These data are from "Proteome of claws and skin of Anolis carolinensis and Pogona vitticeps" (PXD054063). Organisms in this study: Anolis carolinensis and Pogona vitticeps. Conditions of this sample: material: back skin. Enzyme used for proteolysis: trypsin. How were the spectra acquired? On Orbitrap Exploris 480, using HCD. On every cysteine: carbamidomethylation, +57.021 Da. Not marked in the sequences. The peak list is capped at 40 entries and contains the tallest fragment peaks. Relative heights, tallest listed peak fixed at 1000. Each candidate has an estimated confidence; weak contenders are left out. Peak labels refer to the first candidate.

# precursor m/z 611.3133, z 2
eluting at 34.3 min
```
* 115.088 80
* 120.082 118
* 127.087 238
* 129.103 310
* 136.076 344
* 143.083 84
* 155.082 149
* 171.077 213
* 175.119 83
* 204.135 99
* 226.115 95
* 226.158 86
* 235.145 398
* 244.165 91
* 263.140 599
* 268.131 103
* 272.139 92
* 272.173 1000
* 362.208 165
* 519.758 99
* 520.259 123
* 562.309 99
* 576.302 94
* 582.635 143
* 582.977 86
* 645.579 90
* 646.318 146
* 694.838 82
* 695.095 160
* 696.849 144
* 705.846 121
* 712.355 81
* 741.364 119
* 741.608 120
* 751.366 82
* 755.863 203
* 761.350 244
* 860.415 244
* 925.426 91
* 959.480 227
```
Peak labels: [(136.076, "immonium Y"), (175.119, "y1"), (235.145, "a2"), (263.140, "b2"), (272.173, "y2"), (362.208, "b3"), (576.302, "b5"), (646.318, "y6"), (761.350, "y7"), (860.415, "y8"), (959.480, "y9")]
Proposed peptides:
1) VYVVDTGTDPR | very strong, 99%
PTMs: none; Chemical formula: C53H84N14O19; Calculated monoisotopic mass: 1220.6037 Da; Matched intensity: 50%; Observed mass: 1220.612 Da